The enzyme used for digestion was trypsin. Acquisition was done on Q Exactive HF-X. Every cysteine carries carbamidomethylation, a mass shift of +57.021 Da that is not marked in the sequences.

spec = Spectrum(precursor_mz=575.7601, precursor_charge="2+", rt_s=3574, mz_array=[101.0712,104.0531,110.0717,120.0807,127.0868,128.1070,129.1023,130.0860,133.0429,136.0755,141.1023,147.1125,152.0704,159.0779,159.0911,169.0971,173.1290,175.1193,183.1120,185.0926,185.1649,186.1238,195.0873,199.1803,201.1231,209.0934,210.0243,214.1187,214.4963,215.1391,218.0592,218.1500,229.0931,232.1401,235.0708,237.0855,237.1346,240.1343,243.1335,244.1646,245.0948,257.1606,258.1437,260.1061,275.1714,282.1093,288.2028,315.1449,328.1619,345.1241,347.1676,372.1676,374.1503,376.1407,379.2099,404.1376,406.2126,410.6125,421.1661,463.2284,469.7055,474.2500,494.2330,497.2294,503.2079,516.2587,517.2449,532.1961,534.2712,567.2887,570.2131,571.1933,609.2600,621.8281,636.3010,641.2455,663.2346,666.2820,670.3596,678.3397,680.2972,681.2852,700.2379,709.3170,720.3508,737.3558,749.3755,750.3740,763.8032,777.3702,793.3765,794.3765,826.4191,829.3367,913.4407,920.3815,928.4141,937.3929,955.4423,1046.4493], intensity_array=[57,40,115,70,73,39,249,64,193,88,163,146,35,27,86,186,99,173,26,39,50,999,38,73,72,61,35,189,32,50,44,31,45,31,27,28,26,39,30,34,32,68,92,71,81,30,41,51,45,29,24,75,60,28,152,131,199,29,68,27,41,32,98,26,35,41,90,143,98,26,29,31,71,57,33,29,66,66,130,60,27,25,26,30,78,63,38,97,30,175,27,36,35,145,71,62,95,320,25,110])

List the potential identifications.
1. NVCGWQMQK 99%

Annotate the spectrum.
147.1125: y(1)+
275.1714: y(2)+
406.2126: y(3)+
534.2712: y(4)+
720.3508: y(5)+
777.3702: y(6)+
937.3929: y(7)+
214.1187: b(2)+
374.1503: b(3)+
129.1023: y(1)-H2O+
130.0860: y(1)-NH3+
257.1606: y(2)-H2O+
258.1437: y(2)-NH3+
516.2587: y(4)-H2O+
517.2449: y(4)-NH3+
920.3815: y(7)-NH3+
186.1238: a(2)+
372.1676: internal-GWQ
404.1376: internal-CGW
503.2079: internal-VCGW
532.1961: internal-CGWQ
101.0712: imm(Q)
104.0531: imm(M)
133.0429: imm(C(cam))
159.0911: imm(W)

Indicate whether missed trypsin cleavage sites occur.
No site was missed.

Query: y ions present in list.
y1, y2, y3, y4, y5, y6 and y7.

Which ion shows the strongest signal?
m/z 186.1238 is identified as a(2)+, representing the first 2 residues (NV), charge 1+, minus CO.